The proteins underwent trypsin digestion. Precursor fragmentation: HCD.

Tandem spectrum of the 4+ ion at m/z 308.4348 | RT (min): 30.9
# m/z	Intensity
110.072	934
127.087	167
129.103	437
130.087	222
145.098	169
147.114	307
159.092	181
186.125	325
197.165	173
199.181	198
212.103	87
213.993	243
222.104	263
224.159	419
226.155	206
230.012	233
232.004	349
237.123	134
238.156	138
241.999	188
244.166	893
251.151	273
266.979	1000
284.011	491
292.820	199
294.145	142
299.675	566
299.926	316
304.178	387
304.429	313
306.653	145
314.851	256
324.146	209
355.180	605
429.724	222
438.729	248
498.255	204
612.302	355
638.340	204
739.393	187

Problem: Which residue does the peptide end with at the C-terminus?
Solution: It is lysine (K).

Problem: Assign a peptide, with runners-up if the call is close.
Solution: KILHTAWHPK, 99%

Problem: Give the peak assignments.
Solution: 147.114 y1; 244.166 y2; 638.340 y5; 739.393 y6; 438.729 y7 2+; 292.820 y7 3+; 129.103 y1-H2O; 130.087 y1-NH3; 226.155 y2-H2O; 429.724 y7-H2O 2+; 238.156 b4-NH3 2+; 304.178 precursor-NH3 4+; 110.072 Imm-H; 159.092 Imm-W; 304.429 precursor-NH3 4+ isotope

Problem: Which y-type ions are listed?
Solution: y1, y2, y5, y6 and y7.

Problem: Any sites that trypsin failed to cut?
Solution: 1; cleavage was missed after K1.